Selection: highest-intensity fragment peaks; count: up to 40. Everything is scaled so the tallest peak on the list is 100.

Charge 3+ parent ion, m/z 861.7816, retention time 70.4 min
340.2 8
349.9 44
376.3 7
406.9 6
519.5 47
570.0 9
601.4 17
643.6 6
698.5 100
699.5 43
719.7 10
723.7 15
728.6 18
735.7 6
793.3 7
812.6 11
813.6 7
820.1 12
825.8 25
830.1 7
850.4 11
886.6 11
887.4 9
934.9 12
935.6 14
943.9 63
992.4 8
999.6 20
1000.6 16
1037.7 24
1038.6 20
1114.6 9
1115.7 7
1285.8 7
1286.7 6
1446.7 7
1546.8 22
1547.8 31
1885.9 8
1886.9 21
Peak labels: 376.3 y1 +K(tmt) | 601.4 y3 +PQ | 698.5 y4 +P | 349.9 y4++ | 812.6 y5 +N | 406.9 y5++ | 1037.7 y7 +PQ | 519.5 y7++ | 570.0 y8++ +T | 735.7 y11++ +GNC(cam) | 793.3 y12++ +D | 886.6 b6 | 999.6 b7 +I | 1114.6 b8 +D | 1285.8 b10 +GN | 643.6 b10++ | 723.7 b11++ +C(cam) | 1546.8 b12 +T | 1885.9 b15 +PQN | 943.9 b15++ | 992.4 b16++ +P | 699.5 y4 isotope | 1000.6 b7 isotope | 1038.6 y7 isotope | 1115.7 b8 isotope | 1286.7 b10 isotope
Leading candidate: (tmt)-TVNDNLIDGNC(cam)TPQNPPQK(tmt)
Conf.: 99%
Other contenders: none found
Modifications: a TMT 6/10/11-plex tag on the N-terminus, carbamidomethylation on C11 and a TMT 6/10/11-plex tag on K19; Calculated mass: 2582.3164 Da; Precursor mass error: +2.5 ppm; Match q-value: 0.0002; Precursor neutral mass: 2582.323 Da

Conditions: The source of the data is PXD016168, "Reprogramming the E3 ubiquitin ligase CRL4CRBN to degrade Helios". Organism: Homo sapiens. Recorded for this sample: run type: fraction series; strain: Jurkat; material: cells; health: T-cell acute lymphoblastic leukemia cell line; time: 4 hours; tmt channels: vehicle (DMSO) x3, ALV1 1 µM, ALV2 1 µM; fraction: 9. The digesting enzyme was trypsin. The instrument was Orbitrap Fusion Lumos, and the fragmentation method was CID. The fragment scans are low resolution (about ±0.5 m/z).